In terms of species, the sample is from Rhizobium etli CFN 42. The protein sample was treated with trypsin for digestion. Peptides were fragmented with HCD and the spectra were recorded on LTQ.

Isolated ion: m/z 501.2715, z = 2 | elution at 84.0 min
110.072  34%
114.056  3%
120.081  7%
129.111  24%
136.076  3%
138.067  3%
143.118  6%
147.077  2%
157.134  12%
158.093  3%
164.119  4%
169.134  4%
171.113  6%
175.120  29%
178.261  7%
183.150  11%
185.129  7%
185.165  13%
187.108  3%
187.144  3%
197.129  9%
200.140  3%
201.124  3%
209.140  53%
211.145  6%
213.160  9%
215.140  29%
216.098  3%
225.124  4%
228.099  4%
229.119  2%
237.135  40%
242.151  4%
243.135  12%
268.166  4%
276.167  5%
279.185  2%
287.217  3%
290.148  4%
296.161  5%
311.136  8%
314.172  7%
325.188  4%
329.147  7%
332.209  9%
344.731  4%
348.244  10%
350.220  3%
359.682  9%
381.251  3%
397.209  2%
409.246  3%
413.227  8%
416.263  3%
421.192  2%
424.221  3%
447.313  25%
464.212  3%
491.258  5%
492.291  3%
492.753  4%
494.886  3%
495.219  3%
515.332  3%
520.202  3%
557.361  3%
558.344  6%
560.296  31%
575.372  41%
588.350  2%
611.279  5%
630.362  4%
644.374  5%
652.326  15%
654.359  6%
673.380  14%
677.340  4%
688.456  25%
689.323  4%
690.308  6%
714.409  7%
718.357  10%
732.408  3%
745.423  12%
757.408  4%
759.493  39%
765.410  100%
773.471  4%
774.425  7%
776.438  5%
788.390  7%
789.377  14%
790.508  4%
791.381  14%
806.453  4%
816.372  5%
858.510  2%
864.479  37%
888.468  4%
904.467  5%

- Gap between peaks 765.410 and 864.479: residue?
  The spacing of 99.069 matches valine (V), whose residue mass is 99.068.

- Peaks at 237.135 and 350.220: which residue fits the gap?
  Subtraction gives 113.085, which matches the residue mass of leucine or isoleucine (L/I) (113.084).

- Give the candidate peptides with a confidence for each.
  HVLC[Carbamidomethyl]FLGR
Certainty: near certain, 98%

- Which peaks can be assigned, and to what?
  [(175.12, "y1"), (492.29, "y4"), (652.33, "y5"), (765.41, "y6"), (864.48, "y7"), (237.14, "b2"), (350.22, "b3"), (158.09, "y1-NH3"), (332.21, "b3-H2O"), (209.14, "a2"), (421.19, "internal LC[Carbamidomethyl]F"), (110.07, "imm. H"), (120.08, "imm. F")]

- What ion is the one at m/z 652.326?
  The signal at m/z 652.326 is annotated y5: the last 5 residues (CFLGR), charge 1+.

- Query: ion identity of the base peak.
  What appears at m/z 765.410 is y6, namely the last 6 residues (LCFLGR), charge 1+.

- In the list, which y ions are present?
  y1, y4, y5, y6 and y7.

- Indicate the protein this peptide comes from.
  Hypothetical conserved protein (RHE_PF00427, Q2JYL9), residues 5 to 12.